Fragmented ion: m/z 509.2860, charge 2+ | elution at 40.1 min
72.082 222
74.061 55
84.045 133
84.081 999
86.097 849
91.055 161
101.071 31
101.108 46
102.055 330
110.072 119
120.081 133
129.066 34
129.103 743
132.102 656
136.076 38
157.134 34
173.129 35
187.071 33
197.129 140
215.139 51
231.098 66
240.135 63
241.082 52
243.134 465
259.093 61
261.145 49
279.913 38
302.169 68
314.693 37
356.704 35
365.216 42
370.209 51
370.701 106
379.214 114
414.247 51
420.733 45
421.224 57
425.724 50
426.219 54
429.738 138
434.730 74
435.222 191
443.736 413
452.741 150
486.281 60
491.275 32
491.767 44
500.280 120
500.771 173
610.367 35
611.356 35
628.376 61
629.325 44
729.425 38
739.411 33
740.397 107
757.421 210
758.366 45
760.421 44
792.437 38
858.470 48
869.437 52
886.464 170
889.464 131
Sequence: KERLTEEL, probability 99%
Molecular formula: C43H76N12O16; Monoisotopic mass: 1016.5502 Da; Intensity explained: 71%; Bond coverage: 6 of 7; Organism: Homo sapiens
Assigned peaks: y1 (132.102) | y2 (261.145) | y6 (760.421) | y7 (889.464) | b3 (414.247) | b5 (628.376) | b5(2+) (314.693) | b6 (757.421) | b6(2+) (379.214) | b7 (886.464) | b7(2+) (443.736) | y2-H2O (243.134) | b2-H2O (240.135) | b5-H2O (610.367) | b5-NH3 (611.356) | b6-H2O (739.411) | b6-NH3 (740.397) | b6-H2O(2+) (370.209) | b6-NH3(2+) (370.701) | b7-NH3 (869.437) | b7-H2O(2+) (434.730) | b7-NH3(2+) (435.222) | a1 (101.108) | a6 (729.425) | a7 (858.470) | prec-H2O(2+) (500.280) | prec-NH3(2+) (500.771) | internal-LT-H2O (197.129) | internal-LT (215.139) | internal-TE (231.098) | internal-EE-H2O (241.082) | internal-EE (259.093) | imm T (74.061) | imm E-H2O (84.045) | imm K-NH3 (84.081) | imm L/I (86.097) | imm E (102.055)

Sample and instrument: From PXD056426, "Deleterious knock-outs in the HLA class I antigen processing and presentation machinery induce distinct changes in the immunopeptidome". Material from Homo sapiens was analysed. The sample: strain: HAP1; material: cultured cells; extract: HLA class I immunopeptides (W6/32 immunoprecipitation). The spectra come from peptides that were not subjected to protease digestion. Fragment spectra were generated by HCD and measured on Q Exactive HF.